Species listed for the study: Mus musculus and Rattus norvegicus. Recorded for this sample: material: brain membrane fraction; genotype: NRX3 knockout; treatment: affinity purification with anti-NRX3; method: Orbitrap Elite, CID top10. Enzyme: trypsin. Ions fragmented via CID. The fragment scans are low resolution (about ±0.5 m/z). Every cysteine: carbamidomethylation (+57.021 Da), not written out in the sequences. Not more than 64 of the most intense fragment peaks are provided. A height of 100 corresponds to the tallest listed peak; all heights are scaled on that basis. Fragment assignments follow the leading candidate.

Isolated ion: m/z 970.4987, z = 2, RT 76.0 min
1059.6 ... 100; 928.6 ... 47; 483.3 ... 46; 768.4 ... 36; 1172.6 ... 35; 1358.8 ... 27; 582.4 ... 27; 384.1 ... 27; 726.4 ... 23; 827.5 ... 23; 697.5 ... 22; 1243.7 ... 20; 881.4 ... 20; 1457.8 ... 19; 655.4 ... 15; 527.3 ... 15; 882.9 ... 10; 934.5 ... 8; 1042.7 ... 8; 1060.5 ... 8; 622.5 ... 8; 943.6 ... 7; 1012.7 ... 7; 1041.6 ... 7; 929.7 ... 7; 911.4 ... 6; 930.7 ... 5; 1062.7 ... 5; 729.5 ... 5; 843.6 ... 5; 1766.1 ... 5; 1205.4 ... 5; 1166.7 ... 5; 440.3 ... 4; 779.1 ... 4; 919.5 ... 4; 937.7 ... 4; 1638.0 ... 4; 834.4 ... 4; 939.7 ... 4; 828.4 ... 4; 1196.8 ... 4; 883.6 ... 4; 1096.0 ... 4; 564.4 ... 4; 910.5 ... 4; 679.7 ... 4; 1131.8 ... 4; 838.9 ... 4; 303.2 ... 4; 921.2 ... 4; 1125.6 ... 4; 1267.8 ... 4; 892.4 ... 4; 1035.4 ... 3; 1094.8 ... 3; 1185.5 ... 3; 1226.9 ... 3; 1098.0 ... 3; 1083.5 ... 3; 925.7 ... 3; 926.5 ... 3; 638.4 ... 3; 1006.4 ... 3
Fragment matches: 1059.6 is y9 | 928.6 is y8 | 483.3 is b4 | 768.4 is b7 | 1172.6 is y10 | 1358.8 is y12 | 582.4 is b5 | 384.1 is b3 | 726.4 is y6 | 827.5 is y7 | 697.5 is b6 | 1243.7 is y11 | 881.4 is b8 | 1457.8 is y13 | 655.4 is y5 | 527.3 is y4 | 1060.5 is y9 isotope | 622.5 is y11^2+ | 1012.7 is b9 | 1041.6 is y9-18 | 929.7 is y8 isotope | 729.5 is y13^2+ | 843.6 is y15^2+ | 1766.1 is b16 | 440.3 is y3 | 779.1 is y14^2+ | 1638.0 is b15 | 828.4 is y7 isotope | 1196.8 is b11-18 | 564.4 is b5-18 | 910.5 is y8-18 | 303.2 is y2 | 1267.8 is b12-18 | 638.4 is y5-17
Potential peptides:
1) [Formyl]-IIEVVDAIMTTAQSHQR, probable, 90%
Mods: formylation on the N-terminus; Intensity explained: 81%; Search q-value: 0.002; Observed mass: 1938.983 Da